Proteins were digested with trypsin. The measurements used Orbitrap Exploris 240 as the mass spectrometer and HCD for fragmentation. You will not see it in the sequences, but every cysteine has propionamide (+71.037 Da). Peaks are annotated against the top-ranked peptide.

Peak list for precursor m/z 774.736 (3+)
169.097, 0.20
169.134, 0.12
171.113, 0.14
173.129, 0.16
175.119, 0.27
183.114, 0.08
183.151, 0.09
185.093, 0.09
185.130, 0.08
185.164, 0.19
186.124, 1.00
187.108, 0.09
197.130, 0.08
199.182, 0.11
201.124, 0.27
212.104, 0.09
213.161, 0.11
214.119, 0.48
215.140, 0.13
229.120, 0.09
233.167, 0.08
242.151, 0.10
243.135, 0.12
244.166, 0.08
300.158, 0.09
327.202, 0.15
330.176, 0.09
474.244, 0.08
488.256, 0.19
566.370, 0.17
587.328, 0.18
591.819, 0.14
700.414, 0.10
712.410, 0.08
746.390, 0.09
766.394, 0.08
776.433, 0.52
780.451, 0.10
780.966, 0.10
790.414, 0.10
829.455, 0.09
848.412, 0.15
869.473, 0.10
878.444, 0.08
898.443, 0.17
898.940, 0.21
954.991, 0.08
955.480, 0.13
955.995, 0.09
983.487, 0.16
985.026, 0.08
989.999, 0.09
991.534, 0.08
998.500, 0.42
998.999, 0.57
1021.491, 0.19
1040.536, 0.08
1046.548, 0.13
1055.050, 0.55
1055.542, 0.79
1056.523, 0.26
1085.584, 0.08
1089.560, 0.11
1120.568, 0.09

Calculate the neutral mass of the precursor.
2321.186 Da, the result of (m/z minus 1.00728) times 3.

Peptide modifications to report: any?
No, there is none to report.

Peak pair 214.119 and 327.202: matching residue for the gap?
Spacing 113.083 -> leucine or isoleucine (L/I), residue mass 113.084.

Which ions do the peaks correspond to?
186.12 a2 | 999.00 y17 2+ iso1 | 1055.05 y18 2+ | 214.12 b2 | 998.50 y17 2+ | 175.12 y1 | 898.94 y15 2+ iso1 | 488.26 y4 | 587.33 y5 | 898.44 y15 2+ | 327.20 b3 | 790.41 y13 2+ | 700.41 y6 | 990.00 y17-NH3 2+ | 829.46 y7 | 954.99 y16 2+

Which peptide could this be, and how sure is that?
NVLSLTDRGEFFNELVGQQR (confidence 90%)

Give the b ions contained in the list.
b2 and b3.

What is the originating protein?
Integrin beta-1 (Itgb1, P09055), residues 221 to 240.